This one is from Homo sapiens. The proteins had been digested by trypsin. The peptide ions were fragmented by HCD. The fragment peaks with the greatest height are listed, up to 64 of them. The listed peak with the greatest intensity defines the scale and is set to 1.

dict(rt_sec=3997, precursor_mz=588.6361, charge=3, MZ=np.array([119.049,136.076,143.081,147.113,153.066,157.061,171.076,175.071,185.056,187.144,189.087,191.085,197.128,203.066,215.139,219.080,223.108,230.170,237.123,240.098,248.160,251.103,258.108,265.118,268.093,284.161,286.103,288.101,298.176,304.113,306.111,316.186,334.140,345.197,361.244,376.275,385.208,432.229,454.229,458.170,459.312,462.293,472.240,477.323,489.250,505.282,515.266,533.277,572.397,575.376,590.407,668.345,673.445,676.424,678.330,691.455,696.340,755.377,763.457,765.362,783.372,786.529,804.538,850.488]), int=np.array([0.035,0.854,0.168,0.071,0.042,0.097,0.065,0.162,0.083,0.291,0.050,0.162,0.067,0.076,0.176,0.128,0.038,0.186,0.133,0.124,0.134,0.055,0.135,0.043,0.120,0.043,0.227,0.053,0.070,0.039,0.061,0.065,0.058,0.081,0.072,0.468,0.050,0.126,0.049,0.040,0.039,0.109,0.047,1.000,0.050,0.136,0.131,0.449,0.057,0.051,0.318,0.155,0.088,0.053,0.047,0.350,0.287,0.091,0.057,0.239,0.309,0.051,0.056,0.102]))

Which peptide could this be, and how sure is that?
DSTYSMSSTLTLTK[TMT6plex], firm

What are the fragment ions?
y1 = 376.275, y2 = 477.323, y3 = 590.407, y4 = 691.455, y5 = 804.538, b2 = 203.066, b3 = 304.113, y2-H2O = 459.312, y3-H2O = 572.397, y4-H2O = 673.445, y5-H2O = 786.529, b2-H2O = 185.056, b3-H2O = 286.103, a2 = 175.071, int. ST-H2O = 171.076, int. TL-CO = 187.144, int. ST = 189.087, int. SM-CO = 191.085, int. TL-H2O = 197.128, int. TL = 215.139, int. SM = 219.080, int. YS-CO = 223.108, int. TY-CO = 237.123, int. YS = 251.103, int. TY = 265.118, int. SMS-H2O = 288.101, int. TLT-H2O = 298.176, int. SMS = 306.111, int. TLT = 316.186, immonium Y = 136.076, cleaved tag = 230.170

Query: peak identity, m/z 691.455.
m/z 691.455 is labelled y4, which refers to the last 4 residues (TLTK), charge 1+.

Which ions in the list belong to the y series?
y1, y2, y3, y4 and y5.